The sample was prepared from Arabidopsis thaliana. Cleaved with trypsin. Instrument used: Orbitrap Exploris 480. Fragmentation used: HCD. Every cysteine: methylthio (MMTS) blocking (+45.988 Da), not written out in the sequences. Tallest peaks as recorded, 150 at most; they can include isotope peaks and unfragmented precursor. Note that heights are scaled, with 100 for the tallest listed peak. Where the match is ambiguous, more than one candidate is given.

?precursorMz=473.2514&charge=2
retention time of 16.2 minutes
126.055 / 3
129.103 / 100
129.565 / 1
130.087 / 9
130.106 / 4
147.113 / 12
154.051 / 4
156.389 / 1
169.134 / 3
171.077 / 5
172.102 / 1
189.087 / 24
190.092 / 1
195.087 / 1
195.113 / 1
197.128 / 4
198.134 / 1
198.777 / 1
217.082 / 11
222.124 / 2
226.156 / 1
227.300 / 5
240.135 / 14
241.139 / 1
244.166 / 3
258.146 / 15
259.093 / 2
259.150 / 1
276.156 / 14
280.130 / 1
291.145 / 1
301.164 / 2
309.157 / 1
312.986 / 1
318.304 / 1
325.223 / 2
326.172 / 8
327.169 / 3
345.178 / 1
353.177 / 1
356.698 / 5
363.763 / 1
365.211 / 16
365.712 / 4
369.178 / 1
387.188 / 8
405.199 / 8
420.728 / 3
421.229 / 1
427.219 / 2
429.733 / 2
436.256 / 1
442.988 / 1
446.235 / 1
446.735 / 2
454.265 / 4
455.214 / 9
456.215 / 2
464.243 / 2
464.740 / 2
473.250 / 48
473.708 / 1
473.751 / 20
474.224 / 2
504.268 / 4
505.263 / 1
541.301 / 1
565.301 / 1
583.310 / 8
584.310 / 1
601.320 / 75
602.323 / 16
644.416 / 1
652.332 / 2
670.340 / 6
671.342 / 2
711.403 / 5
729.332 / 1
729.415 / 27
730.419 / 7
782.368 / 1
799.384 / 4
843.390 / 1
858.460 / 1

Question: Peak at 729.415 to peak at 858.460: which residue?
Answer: The spacing of 129.045 matches glutamate (E), whose residue mass is 129.043.

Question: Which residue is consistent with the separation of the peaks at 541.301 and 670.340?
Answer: A residue mass of 129.043, that of glutamate (E), matches the observed gap of 129.039.

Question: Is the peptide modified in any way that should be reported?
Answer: No modifications to list.

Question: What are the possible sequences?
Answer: {"SEKPVEEK": "90%"}

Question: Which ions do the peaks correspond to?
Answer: y1-H2O = 129.103, y1-NH3 = 130.087, y1-H2O isotope = 130.106, y1 = 147.113, int. PV-CO = 169.134, a2 = 189.087, a2 isotope = 190.092, int. PV = 197.128, int. PV isotope = 198.134, b2 = 217.082, int. KP = 226.156, y2-H2O = 258.146, int. EE = 259.093, y2-H2O isotope = 259.150, y2 = 276.156, y5 2+ = 301.164, int. KPV = 325.223, int. PVE = 326.172, b3-H2O = 327.169, b3 = 345.178, y6-NH3 2+ = 356.698, y6 2+ = 365.211, y6 2+ isotope = 365.712, y3-H2O = 387.188, y3 = 405.199, y7-H2O 2+ = 420.728, y7-H2O 2+ isotope = 421.229, y7 2+ = 429.733, int. EKPV = 454.265, int. PVEE = 455.214, int. PVEE isotope = 456.215, precursor-H2O 2+ = 464.243, precursor-H2O 2+ isotope = 464.740, precursor 2+ = 473.250, precursor 2+ isotope = 473.751, y4 = 504.268, b5 = 541.301, y5-H2O = 583.310, y5-H2O isotope = 584.310, y5 = 601.320, y5 isotope = 602.323, b6-H2O = 652.332, b6 = 670.340, b6 isotope = 671.342, y6-H2O = 711.403, y6 = 729.415, y6 isotope = 730.419, b7 = 799.384, y7 = 858.460

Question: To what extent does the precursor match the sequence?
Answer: The mass error is +7.2 ppm, as the calculated m/z is 473.2480.